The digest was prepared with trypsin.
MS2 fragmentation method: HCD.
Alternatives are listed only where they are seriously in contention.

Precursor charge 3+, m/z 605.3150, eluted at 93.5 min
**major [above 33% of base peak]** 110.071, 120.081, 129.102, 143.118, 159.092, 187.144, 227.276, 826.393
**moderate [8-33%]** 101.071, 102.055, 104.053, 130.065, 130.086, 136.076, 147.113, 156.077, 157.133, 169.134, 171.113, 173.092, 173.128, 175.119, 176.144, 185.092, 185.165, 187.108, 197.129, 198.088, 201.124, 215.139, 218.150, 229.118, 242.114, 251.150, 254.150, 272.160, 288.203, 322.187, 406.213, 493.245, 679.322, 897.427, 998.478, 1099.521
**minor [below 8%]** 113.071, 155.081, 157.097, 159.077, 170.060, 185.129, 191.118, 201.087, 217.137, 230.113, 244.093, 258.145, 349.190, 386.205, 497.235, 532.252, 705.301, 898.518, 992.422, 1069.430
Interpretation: GITITSAATTAFWSGMAK
Confidence: 90%
Calculated mass: 1812.9080 Da
Precursor mass error: +8.3 ppm
Explained intensity: 58%
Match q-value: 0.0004
Fragment ions:
* 147.113 = y1
* 218.150 = y2
* 349.190 = y3
* 406.213 = y4
* 493.245 = y5
* 679.322 = y6
* 826.393 = y7
* 897.427 = y8
* 998.478 = y9
* 1099.521 = y10
* 171.113 = b2
* 272.160 = b3
* 129.102 = y1-H2O
* 130.086 = y1-NH3
* 201.124 = y2-NH3
* 254.150 = b3-H2O
* 143.118 = a2
* 155.081 = int(AT-H2O)
* 159.077 = int(SA)
* 173.092 = int(AT)
* 187.144 = int(IT-CO)
* 197.129 = int(IT-H2O)
* 215.139 = int(IT)
* 230.113 = int(SAA)
* 104.053 = Imm-M
* 120.081 = Imm-F
* 159.092 = Imm-W